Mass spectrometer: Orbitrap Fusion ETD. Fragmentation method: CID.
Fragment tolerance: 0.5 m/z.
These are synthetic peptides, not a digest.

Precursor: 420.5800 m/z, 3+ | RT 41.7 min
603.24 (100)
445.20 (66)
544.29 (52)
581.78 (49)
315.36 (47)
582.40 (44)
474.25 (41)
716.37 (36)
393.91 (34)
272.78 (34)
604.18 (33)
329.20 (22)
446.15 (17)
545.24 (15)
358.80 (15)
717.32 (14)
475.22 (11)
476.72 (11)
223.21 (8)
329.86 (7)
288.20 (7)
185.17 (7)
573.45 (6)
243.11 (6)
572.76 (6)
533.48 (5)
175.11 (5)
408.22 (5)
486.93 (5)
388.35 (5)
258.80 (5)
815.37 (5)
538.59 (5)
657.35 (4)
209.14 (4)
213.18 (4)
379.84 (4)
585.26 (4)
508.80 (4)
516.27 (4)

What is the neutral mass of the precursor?
From (m/z − 1.00728) × 3 we get 1258.718 Da.

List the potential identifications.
{"PPLHVIEWLR": "99%"}

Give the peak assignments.
- 175.11: y1
- 223.21: b4++
- 272.78: b5++
- 288.20: y2
- 329.20: b6++
- 358.80: y5++
- 393.91: b7++
- 408.22: y6++
- 445.20: b4
- 446.15: b4 13C
- 474.25: y3
- 475.22: y3 13C
- 476.72: y7++
- 486.93: b8++
- 533.48: y8++
- 544.29: b5
- 545.24: b5 13C
- 572.76: y9-H2O++
- 581.78: y9++
- 585.26: y4-H2O
- 603.24: y4
- 604.18: y4 13C
- 657.35: b6
- 716.37: y5
- 717.32: y5 13C
- 815.37: y6

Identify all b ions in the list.
b4, b5, b6, b7 and b8.

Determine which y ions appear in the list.
y1, y2, y3, y4, y5, y6, y7, y8 and y9.

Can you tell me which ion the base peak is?
The peak at m/z 603.24 belongs to y4, i.e. the last 4 residues (EWLR), charge 1+.